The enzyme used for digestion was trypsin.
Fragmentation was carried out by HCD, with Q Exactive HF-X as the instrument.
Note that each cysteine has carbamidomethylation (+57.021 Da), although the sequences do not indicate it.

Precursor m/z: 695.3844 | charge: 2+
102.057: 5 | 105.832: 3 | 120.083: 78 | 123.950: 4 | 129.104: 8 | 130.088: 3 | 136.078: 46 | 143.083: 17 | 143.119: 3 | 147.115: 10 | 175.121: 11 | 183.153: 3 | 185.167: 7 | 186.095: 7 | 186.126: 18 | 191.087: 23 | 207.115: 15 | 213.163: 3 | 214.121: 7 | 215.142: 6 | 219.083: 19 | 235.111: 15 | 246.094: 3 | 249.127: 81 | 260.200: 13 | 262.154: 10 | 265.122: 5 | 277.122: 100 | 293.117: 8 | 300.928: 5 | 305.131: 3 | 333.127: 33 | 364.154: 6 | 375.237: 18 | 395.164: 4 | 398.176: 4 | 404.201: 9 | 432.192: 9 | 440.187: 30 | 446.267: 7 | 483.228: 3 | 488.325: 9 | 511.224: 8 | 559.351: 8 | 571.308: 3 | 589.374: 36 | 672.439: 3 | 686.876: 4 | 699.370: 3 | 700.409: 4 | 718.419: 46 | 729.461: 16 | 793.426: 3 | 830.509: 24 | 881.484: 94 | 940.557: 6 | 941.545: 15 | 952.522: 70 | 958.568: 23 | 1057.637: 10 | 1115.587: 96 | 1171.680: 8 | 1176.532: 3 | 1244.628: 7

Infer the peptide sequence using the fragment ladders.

The neutral mass is 1388.754 Da for the 2+ precursor at m/z 695.3844.

The y series goes from the C-terminus, and its starting value is water plus a proton (19.018):
y1 147.115: +128.097 = K
y2 260.200: +113.085 = L/I
y? 446.267: +186.067 = possibly W, or A + D, or E + G
y? 559.351: +113.084 = L/I
y? 672.439: +113.088 = L/I
y? 729.461: +57.022 = G
y? 830.509: +101.048 = T
y? 958.568: +128.059 = Q
y? 1057.637: +99.069 = V
y? 1171.680: +114.043 = N
Final y -> MH+: 218.08 = possibly A + M(+15.99), or M + S

For the b series, read from the N-terminus and start from a proton (1.007):
b2 219.083: +218.076 = possibly A + M(+15.99), or M + S
b3 333.127: +114.044 = N
b4 432.192: +99.065 = V

That gives [gap 218.076]NVQTGLL[gap 186.067]LK; these steps do not settle the rest. I and L are not distinguished.

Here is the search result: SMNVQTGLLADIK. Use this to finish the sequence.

SM weighs 218.073, for the gap of 218.076.
AD weighs 186.064, for the gap of 186.067.
The whole peptide comes to 1388.733 Da, against 1388.754 measured.

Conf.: 99%
Marked peaks:
129.10 → y1-18
130.09 → y1-17
147.12 → y1
191.09 → a2
219.08 → b2
260.20 → y2
305.13 → a3
333.13 → b3
404.20 → a4
432.19 → b4
446.27 → y4
559.35 → y5
672.44 → y6
686.88 → parent-17^2+
729.46 → y7
830.51 → y8
940.56 → y9-18
941.55 → y9-17
958.57 → y9
1057.64 → y10
1171.68 → y11